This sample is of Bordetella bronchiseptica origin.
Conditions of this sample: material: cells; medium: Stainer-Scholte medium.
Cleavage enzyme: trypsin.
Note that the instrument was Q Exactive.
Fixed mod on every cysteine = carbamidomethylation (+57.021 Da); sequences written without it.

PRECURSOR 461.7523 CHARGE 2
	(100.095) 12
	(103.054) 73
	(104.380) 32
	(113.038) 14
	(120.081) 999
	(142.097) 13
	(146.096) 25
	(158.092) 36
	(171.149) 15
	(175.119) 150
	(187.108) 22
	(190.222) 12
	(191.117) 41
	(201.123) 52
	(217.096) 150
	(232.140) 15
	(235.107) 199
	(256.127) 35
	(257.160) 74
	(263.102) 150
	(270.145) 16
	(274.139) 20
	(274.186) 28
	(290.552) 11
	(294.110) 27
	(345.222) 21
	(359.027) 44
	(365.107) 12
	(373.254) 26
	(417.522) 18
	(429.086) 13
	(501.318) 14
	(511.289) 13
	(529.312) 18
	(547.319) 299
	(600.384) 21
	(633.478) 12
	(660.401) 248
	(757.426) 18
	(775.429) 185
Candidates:
1. FDLSSVVR - 99%
Mods: none; Theoretical neutral mass: 921.4920 Da; Mass error: -2.1 ppm; Order taken from the database: none
Marked peaks: y1 at 175.119 | y2 at 274.186 | y3 at 373.254 | y5 at 547.319 | y6 at 660.401 | y7 at 775.429 | b2 at 263.102 | y1-NH3 at 158.092 | y2-NH3 at 257.160 | y5-H2O at 529.312 | a2 at 235.107 | internal SV at 187.108 | internal LS at 201.123 | internal SSV-H2O at 256.127 | internal SSV at 274.139 | immonium F at 120.081